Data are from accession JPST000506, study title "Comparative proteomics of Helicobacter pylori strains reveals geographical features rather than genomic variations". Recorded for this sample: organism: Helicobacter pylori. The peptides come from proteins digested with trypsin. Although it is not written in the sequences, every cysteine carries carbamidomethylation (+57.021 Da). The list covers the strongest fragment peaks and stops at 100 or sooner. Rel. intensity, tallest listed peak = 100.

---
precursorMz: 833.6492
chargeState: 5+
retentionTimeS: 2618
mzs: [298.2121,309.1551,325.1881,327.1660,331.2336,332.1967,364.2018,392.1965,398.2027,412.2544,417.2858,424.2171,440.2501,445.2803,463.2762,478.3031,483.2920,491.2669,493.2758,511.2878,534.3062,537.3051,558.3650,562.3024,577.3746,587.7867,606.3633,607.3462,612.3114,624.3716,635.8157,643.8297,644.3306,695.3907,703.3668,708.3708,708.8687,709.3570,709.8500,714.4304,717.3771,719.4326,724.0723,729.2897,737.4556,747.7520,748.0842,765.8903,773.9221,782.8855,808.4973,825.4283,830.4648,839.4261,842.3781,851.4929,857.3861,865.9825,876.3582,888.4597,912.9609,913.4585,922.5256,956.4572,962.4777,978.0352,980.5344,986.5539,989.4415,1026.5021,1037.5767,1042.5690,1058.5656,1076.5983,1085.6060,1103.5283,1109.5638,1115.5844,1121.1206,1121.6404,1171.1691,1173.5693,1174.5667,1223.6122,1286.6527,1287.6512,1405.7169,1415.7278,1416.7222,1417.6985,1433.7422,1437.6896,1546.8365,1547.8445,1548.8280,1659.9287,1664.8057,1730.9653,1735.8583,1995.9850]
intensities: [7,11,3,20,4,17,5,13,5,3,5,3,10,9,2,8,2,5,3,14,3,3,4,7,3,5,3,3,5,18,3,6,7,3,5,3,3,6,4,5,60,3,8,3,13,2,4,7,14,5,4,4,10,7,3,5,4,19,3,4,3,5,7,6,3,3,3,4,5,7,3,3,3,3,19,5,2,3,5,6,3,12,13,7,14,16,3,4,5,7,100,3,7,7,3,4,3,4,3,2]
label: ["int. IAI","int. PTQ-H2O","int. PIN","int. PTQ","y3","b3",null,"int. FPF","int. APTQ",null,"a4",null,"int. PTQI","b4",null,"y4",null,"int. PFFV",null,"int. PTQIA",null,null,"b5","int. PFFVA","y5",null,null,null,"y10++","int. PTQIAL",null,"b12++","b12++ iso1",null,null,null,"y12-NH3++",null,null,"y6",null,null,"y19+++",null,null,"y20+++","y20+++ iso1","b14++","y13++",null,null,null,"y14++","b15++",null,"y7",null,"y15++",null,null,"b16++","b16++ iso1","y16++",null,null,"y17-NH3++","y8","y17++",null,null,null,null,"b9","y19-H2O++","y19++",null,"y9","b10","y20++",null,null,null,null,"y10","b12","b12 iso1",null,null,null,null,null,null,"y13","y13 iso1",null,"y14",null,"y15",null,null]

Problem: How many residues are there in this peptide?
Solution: Residue count: 37.

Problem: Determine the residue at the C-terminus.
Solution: Lysine (K)

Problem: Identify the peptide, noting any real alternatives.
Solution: FIAILSEHFGGNFPFFVAPTQIALIPINEEHHVFALK (prob. 0.99)

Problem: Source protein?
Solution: Threonine--tRNA ligase (thrS, P56071, Helicobacter pylori), residues 496 to 532.